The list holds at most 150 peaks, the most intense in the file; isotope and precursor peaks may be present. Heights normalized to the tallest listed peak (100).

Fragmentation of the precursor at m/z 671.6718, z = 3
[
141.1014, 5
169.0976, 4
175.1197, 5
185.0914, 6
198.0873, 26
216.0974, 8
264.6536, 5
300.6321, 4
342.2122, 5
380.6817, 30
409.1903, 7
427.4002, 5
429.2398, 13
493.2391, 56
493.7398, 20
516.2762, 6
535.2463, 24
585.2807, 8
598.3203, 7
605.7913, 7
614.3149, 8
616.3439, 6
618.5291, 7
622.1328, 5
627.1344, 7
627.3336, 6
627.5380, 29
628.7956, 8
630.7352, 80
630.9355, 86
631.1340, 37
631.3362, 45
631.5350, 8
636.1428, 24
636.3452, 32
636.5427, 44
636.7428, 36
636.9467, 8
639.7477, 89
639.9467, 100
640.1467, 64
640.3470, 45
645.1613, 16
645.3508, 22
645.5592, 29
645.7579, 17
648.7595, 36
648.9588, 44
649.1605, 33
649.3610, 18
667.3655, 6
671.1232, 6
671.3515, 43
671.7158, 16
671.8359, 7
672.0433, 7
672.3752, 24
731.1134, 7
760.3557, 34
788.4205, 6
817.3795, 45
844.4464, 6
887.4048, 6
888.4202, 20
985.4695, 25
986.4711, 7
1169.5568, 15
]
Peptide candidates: {"GSALSK[GG]VSPSPAGPQGSSER": 0.90}
Modifications: a diglycine remnant of ubiquitin on K6
Formula: C82H137N27O32
Theoretical neutral mass: 2011.9923 Da
Precursor mass error: +0.6 ppm
Species: Mus musculus
Residues whose order the peaks leave open: G1-A3, L4-V7, P9-S10, P14-Q15, G16-E19
Identified fragments:
y1 175.1197
b3-H2O 198.0873
b3 216.0974
y7^2 380.6817
y8^2 409.1903
y10^2 493.2391
y10^2 isotope 493.7398
int. SK[GG]VS 516.2762
y5 535.2463
y12^2 585.2807
b13^2 627.3336
y13^2 628.7956
b6-H2O 640.3470
y7 760.3557
y8 817.3795
b8 844.4464
y9 888.4202
y10 985.4695
y10 isotope 986.4711
y12 1169.5568

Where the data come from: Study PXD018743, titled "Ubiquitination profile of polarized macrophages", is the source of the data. Organism of origin: Mus musculus. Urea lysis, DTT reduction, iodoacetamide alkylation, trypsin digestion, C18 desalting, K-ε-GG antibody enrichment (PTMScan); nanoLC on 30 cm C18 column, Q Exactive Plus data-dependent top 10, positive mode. Recorded for this sample: material: macrophages; treatment: interleukin-4; extract: K-ε-GG ubiquitin remnant peptide enrichment. The enzyme used for digestion was trypsin. The peptide ions were fragmented by HCD.